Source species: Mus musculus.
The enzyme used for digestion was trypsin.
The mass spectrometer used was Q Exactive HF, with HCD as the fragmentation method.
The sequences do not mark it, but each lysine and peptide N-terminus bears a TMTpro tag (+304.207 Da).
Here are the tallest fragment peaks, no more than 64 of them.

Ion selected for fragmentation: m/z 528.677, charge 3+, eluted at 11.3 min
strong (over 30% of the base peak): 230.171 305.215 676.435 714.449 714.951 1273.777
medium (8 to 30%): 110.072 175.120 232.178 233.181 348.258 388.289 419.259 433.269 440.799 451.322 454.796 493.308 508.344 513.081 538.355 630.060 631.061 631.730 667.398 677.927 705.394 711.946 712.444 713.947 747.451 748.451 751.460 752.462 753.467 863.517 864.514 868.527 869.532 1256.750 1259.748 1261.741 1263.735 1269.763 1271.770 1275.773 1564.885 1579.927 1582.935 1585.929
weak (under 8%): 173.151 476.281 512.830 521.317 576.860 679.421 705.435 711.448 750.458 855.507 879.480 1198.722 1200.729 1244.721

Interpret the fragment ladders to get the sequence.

The precursor has m/z 528.677 and charge 3+, which gives a neutral mass of 1583.009 Da.

Series: y; read from: C-terminus; start: water plus a proton (19.018):
y1 451.322: +432.304 = K(+304.21)
y2 508.344: +57.022 = G
y4 676.435: +168.091 = a gap that may be A + P (this step gives no order)
Last y -> MH+ (whole peptide): 907.58 = a stretch that the mass alone does not identify

For the b series, read from the N-terminus and start from a proton (1.007):
b1 419.259: +418.252 = N with the terminal +304.21
b2 476.281: +57.022 = G

Between the cleavages of b 476.281 and y 676.435, by the precursor mass: 432.31 = K(+304.21)

Together the steps give NGK{168.091}GK, with each open stretch written as its mass.

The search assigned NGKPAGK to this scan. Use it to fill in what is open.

- PA: calculated 168.090, observed 168.091
Whole peptide: calculated 1582.998 Da, measured 1583.009.

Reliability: 0.95
Explained peaks:
ion	m/z
y4	676.435
cleaved tag	305.215
y2	508.344
y1	451.322
b1	419.259
b3^2+	454.796
b2	476.281